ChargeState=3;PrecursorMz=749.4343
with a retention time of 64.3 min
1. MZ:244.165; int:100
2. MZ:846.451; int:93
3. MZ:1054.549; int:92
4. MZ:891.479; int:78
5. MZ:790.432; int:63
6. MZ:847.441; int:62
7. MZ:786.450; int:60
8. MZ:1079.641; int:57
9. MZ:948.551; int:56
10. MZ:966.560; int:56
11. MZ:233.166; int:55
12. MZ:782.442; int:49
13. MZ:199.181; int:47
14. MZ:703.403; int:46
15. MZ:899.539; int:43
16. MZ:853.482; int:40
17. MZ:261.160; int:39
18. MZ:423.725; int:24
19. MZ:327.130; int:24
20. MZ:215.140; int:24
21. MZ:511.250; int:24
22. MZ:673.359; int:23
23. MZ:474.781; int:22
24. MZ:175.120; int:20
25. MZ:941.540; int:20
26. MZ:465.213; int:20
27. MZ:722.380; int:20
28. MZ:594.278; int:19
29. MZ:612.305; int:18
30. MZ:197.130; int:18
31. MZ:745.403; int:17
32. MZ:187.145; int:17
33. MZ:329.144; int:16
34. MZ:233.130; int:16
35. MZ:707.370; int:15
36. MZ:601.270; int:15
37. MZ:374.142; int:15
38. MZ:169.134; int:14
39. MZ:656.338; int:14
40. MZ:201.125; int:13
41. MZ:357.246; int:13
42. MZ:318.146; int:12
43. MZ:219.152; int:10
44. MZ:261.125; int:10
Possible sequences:
1. LIKPNDLATLIYTSGTTSLPK | highly likely
Chemical formula: C102H172N24O32 | Theoretical neutral mass: 2245.2569 Da | Mass error: +10.7 ppm | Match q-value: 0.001 | Protein: AMP-dependent synthetase/ligase domain-containing protein (DDB_G0270106, Q55CD5) | Organism: Dictyostelium discoideum | Observed mass: 2245.281 Da | Order not fixed by the main ion series: L1-T9, G15-S18, P20-K21
Annotated peaks:
1. MZ:244.165; int:100; label:y2
2. MZ:846.451; int:93; label:?
3. MZ:1054.549; int:92; label:y10
4. MZ:891.479; int:78; label:y9
5. MZ:790.432; int:63; label:y8
6. MZ:847.441; int:62; label:?
7. MZ:786.450; int:60; label:?
8. MZ:1079.641; int:57; label:b10
9. MZ:948.551; int:56; label:b9-H2O
10. MZ:966.560; int:56; label:b9
11. MZ:233.166; int:55; label:?
12. MZ:782.442; int:49; label:?
13. MZ:199.181; int:47; label:a2
14. MZ:703.403; int:46; label:y7
15. MZ:899.539; int:43; label:?
16. MZ:853.482; int:40; label:?
17. MZ:261.160; int:39; label:?
18. MZ:423.725; int:24; label:?
19. MZ:327.130; int:24; label:int(PND)
20. MZ:215.140; int:24; label:int(TL)
21. MZ:511.250; int:24; label:int(PNDLA)
22. MZ:673.359; int:23; label:?
23. MZ:474.781; int:22; label:b9-H2O(2+)
24. MZ:175.120; int:20; label:?
25. MZ:941.540; int:20; label:?
26. MZ:465.213; int:20; label:?
27. MZ:722.380; int:20; label:?
28. MZ:594.278; int:19; label:?
29. MZ:612.305; int:18; label:?
30. MZ:197.130; int:18; label:int(TL-H2O)
31. MZ:745.403; int:17; label:?
32. MZ:187.145; int:17; label:int(TL-CO)
33. MZ:329.144; int:16; label:?
34. MZ:233.130; int:16; label:?
35. MZ:707.370; int:15; label:?
36. MZ:601.270; int:15; label:?
37. MZ:374.142; int:15; label:?
38. MZ:169.134; int:14; label:b3-H2O(2+)
39. MZ:656.338; int:14; label:?
40. MZ:201.125; int:13; label:int(SL)
41. MZ:357.246; int:13; label:y3
42. MZ:318.146; int:12; label:?
43. MZ:219.152; int:10; label:?
44. MZ:261.125; int:10; label:?

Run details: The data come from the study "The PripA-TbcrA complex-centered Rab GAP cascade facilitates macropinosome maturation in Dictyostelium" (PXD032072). The sample was sourced from Dictyostelium discoideum. Digest: trypsin. Spectra were recorded on Q Exactive using HCD fragmentation.